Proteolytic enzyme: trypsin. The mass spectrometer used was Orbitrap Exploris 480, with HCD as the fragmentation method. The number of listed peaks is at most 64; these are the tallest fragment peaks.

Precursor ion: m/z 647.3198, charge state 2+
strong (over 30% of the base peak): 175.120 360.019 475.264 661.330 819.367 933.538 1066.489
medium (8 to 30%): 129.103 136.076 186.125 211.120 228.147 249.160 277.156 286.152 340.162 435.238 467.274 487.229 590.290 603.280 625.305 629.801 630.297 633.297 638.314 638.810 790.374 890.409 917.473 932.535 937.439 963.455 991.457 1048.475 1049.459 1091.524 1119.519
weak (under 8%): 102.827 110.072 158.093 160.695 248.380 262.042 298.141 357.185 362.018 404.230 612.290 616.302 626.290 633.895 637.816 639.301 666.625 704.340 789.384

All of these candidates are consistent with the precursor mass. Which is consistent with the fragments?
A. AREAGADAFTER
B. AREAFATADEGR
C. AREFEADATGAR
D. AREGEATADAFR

Answer: C

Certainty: confident, 99%
Ions assigned: y1 175.120, y4 404.230, y5 475.264, y6 590.290, y7 661.330, y8 790.374, y9 937.439, y10 1066.489, b2 228.147, b3 357.185, b5 633.297, b6 704.340, b7 819.367, b8 890.409, b9 991.457, b10 1048.475, b11 1119.519, y1-NH3 158.093, y3-NH3 286.152, y10-NH3 1049.459, y11-NH3(2+) 603.280, b2-NH3 211.120, b3-NH3 340.162, b4-NH3 487.229, a9 963.455, a11 1091.524, precursor-H2O(2+) 638.314, precursor-NH3(2+) 638.810